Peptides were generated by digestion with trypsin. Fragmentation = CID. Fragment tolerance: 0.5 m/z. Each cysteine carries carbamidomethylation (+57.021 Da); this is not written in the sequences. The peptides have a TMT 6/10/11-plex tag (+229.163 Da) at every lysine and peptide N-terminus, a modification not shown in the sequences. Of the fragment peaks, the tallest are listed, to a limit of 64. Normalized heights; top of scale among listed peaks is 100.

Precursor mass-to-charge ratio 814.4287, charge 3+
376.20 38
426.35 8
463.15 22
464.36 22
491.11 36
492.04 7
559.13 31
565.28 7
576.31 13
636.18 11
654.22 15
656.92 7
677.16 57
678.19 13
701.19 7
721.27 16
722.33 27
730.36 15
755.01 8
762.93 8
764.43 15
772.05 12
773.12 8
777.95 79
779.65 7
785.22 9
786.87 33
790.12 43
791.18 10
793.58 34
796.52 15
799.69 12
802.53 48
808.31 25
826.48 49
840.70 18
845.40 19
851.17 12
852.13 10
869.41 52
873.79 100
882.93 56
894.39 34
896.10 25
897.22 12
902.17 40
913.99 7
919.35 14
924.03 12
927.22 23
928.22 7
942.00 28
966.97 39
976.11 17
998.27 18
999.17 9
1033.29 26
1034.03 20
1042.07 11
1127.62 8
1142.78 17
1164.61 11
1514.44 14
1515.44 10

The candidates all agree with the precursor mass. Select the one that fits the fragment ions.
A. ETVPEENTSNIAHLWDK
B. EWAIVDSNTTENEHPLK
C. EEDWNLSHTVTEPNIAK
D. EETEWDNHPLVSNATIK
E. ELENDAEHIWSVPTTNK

A fits best. b and y ions that find a matching peak: 19 for A, 7 for B, 6 for C, 6 for D and 5 for E.

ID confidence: 99%
Fragment ions: y1+ (376.20); y2+ (491.11); y2+ isotope (492.04); b3+ (559.13); b8++ (565.28); y3+ (677.16); y3+ isotope (678.19); b11++ (722.33); y11++ (764.43); b5+ (785.22); y4+ (790.12); y4+ isotope (791.18); precursor-H2O+++ (808.31); b13++ (826.48); b14-H2O++ (873.79); b14++ (882.93); y5+ (927.22); y5+ isotope (928.22); y14++ (942.00); b15-H2O++ (966.97); b15++ (976.11); y6+ (998.27); y6+ isotope (999.17); y16++ (1042.07); b12+ (1514.44); b12+ isotope (1515.44)